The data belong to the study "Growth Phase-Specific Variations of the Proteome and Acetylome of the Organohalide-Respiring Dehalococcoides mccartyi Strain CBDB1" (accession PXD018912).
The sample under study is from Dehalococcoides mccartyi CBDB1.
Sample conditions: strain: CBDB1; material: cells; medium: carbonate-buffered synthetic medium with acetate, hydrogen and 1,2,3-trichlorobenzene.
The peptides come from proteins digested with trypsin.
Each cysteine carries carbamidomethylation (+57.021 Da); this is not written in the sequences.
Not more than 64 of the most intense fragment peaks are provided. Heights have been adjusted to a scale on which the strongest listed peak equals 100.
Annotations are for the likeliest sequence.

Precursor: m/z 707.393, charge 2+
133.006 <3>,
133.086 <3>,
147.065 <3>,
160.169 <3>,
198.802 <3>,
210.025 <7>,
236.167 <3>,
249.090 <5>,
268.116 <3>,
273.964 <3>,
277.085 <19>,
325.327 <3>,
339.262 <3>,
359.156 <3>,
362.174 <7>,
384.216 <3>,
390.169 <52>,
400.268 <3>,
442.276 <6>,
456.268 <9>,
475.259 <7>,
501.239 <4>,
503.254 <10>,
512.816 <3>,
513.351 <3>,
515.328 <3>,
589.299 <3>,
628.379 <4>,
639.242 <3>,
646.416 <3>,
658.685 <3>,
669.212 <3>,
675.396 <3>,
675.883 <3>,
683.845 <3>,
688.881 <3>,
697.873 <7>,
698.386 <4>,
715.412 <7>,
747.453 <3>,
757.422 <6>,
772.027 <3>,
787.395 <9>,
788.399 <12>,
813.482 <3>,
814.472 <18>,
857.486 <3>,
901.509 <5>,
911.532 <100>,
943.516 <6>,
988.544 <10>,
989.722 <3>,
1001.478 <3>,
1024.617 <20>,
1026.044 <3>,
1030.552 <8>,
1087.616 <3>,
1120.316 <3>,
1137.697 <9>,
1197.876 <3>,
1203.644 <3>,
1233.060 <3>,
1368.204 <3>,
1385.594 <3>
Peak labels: 515.328 is y5, 814.472 is y8, 911.532 is y9, 456.268 is y9(2+), 1024.617 is y10, 512.816 is y10(2+), 1137.697 is y11, 277.085 is b2, 390.169 is b3, 503.254 is b4, 249.090 is a2, 362.174 is a3, 475.259 is a4, 675.396 is p-CH4SO(2+), 698.386 is p-H2O(2+)
Likeliest peptide: M[Oxidation]EIIPAIDILGGR [high]
Modified residues: oxidation on M1
Molecular formula: C62H108N16O19S
Theoretical neutral mass: 1412.7697 Da
Explained intensity: 58%
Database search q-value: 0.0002
From protein: 1-(5-phosphoribosyl)-5-[(5-phosphoribosylamino)methylideneamino] imidazole-4-carboxamide isomerase (hisA, Q3Z6V7)
Neutral mass: 1412.771 Da
Residues the ladder does not order: M1-E2, A6-D8, I9-R13